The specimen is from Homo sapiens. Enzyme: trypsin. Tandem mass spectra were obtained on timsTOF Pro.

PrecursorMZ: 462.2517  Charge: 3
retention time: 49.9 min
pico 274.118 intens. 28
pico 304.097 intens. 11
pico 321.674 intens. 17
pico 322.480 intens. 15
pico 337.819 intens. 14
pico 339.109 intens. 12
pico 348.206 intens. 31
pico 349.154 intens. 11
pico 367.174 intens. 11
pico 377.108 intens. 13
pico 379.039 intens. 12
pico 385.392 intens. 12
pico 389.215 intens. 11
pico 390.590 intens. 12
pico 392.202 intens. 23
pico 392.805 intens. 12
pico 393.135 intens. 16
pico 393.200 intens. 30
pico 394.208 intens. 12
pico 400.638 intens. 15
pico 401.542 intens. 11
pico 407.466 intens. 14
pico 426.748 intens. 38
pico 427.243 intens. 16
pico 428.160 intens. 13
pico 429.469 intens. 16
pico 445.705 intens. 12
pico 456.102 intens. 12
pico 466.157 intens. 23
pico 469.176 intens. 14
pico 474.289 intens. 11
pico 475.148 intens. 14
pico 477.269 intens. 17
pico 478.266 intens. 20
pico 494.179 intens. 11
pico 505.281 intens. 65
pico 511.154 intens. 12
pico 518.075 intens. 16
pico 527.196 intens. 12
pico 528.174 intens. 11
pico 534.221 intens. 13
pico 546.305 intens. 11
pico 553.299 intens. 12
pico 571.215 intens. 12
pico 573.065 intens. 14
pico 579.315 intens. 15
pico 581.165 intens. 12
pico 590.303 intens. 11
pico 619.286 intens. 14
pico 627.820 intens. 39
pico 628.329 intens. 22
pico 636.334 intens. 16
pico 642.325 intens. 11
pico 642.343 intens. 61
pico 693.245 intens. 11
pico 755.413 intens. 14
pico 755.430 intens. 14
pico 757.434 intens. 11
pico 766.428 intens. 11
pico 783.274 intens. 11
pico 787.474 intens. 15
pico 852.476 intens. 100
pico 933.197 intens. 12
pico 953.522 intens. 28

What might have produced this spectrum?
LNGFTPLHIAC(pam)K, 0.99

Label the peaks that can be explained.
392.20 y3 | 505.28 y4 | 642.34 y5 | 321.67 y5²⁺ | 755.43 y6 | 852.48 y7 | 426.75 y7²⁺ | 953.52 y8 | 477.27 y8²⁺ | 579.32 y10²⁺ | 636.33 y11²⁺ | 627.82 y11-NH3²⁺ | 348.21 PLH internal

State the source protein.
Ankyrin-1 (ANK1, P16157), residues 369 to 380; it is shared, with other genes numbering 2.

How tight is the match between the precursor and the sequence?
That is an error of 0.0 ppm, since the calculated m/z is 462.2517.

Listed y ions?
y3, y4, y5, y6, y7, y8, y10 and y11.

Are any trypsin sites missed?
It has none.